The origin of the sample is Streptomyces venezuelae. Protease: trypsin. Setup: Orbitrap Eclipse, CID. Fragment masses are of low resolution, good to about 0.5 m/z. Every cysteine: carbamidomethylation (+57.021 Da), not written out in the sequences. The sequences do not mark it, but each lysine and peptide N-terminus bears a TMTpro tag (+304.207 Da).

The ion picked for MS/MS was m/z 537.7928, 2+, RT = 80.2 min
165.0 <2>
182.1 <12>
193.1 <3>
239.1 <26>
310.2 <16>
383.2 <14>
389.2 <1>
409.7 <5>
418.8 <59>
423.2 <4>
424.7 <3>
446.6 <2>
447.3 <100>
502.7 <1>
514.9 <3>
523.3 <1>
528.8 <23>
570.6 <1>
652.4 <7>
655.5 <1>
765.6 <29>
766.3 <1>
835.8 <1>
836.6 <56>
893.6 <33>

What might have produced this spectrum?
AFEIAGY
Match probability: 98%
Other possibilities: none

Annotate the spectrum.
182.1 -> y1+, 239.1 -> y2+, 310.2 -> y3+, 423.2 -> y4+, 652.4 -> b3+, 765.6 -> b4+, 836.6 -> b5+, 893.6 -> b6+, 165.0 -> y1-NH3+, 528.8 -> parent-H2O++

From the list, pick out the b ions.
b3, b4, b5 and b6.

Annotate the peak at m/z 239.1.
Peak m/z 239.1 -> y2+: the last 2 residues (GY), charge 1+.

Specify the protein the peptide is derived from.
Aspartate--tRNA ligase (aspS, A0A5P2AUF4), residues 497 to 503; the same sequence is also encoded elsewhere (other genes: 1).

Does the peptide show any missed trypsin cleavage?
None present.